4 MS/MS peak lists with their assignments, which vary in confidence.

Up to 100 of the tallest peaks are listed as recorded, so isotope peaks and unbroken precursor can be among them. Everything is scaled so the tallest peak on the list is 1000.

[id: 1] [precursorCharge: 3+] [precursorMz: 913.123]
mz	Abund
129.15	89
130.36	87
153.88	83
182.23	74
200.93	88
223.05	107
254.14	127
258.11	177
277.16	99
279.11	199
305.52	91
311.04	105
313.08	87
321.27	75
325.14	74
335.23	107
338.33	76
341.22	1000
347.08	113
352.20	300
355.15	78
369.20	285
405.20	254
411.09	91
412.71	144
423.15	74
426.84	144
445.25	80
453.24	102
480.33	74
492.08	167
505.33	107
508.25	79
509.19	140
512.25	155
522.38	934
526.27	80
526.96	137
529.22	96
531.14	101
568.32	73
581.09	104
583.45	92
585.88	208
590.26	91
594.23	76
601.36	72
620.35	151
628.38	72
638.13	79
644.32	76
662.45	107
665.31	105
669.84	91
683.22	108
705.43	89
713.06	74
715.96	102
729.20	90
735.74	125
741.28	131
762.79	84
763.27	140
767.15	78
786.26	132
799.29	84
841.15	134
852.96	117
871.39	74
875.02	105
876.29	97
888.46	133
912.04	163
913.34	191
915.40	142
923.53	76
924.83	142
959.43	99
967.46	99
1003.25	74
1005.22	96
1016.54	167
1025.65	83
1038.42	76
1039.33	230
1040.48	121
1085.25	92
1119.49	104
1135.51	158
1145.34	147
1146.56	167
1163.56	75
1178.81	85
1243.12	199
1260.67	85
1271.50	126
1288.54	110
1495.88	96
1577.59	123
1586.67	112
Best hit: none found

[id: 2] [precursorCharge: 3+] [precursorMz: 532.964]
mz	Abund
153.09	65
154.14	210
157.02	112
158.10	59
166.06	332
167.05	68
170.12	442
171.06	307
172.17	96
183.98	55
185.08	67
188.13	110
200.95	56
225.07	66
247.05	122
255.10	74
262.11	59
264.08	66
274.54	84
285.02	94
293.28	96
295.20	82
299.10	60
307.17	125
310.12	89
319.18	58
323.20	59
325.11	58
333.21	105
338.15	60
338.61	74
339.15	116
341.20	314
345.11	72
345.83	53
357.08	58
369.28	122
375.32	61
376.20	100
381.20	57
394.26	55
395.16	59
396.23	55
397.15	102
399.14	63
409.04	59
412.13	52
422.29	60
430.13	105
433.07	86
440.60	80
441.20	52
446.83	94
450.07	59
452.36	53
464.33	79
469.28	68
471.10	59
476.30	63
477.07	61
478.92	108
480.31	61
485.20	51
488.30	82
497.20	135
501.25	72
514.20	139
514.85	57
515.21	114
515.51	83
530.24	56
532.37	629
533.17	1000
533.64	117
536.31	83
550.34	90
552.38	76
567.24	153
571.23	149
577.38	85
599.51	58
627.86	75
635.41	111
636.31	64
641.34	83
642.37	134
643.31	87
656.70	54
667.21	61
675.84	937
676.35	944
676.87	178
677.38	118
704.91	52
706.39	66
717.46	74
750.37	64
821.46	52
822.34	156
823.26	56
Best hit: unidentified

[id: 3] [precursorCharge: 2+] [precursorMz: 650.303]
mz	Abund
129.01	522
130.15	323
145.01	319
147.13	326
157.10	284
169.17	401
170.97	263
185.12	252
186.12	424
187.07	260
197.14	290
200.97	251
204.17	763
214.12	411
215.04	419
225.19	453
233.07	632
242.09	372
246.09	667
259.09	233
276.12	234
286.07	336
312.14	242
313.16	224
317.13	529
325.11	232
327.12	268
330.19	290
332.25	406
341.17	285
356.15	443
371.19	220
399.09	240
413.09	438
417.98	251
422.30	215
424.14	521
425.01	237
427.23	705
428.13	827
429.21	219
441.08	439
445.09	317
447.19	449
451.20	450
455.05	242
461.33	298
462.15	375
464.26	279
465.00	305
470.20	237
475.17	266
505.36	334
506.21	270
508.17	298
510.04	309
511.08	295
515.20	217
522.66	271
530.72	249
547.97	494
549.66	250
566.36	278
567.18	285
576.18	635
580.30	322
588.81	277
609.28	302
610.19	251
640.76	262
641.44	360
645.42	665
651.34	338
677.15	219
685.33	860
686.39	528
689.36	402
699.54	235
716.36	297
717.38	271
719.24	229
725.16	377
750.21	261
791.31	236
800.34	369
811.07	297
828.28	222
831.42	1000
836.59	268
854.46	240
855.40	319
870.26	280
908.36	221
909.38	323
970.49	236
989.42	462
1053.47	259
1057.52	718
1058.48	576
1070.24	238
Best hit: no reliable match

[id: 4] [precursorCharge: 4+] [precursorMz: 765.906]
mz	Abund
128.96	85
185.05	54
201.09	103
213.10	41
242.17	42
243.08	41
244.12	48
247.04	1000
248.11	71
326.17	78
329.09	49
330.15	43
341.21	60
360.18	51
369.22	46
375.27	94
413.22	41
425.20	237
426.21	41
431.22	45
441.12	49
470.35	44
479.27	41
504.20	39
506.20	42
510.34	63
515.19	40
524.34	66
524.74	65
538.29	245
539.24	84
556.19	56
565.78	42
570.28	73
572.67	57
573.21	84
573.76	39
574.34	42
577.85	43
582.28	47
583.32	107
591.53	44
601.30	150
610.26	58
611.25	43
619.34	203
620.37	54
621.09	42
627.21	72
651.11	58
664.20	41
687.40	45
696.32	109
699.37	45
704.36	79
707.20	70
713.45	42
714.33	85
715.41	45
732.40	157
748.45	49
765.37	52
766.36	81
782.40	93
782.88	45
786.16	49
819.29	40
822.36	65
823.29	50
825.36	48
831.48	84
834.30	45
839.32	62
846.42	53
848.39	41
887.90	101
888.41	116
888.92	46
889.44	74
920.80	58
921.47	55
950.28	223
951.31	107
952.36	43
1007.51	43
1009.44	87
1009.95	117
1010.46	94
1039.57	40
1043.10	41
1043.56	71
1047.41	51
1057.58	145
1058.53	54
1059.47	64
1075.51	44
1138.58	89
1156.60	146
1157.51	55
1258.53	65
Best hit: DLDEHPDQPPLLQLQNNIHLLLEKLD (confidence 60%)
Identified fragments: 201.09 a2, 247.04 y2, 375.27 y3, 504.20 y4, 573.21 b10^2+, 610.26 b5, 707.20 b6, 782.40 y13^2+, 822.36 b7, 950.28 b8, 951.31 b8 isotope, 1007.51 y17^2+, 1047.41 b9

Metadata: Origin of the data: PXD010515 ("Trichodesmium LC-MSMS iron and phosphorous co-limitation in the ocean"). The sample was sourced from Trichodesmium erythraeum IMS101. Recorded for this sample: strain: IMS101. Proteolysis: trypsin. Instrument of acquisition: Orbitrap Fusion. Fragment tolerance: 0.5 m/z.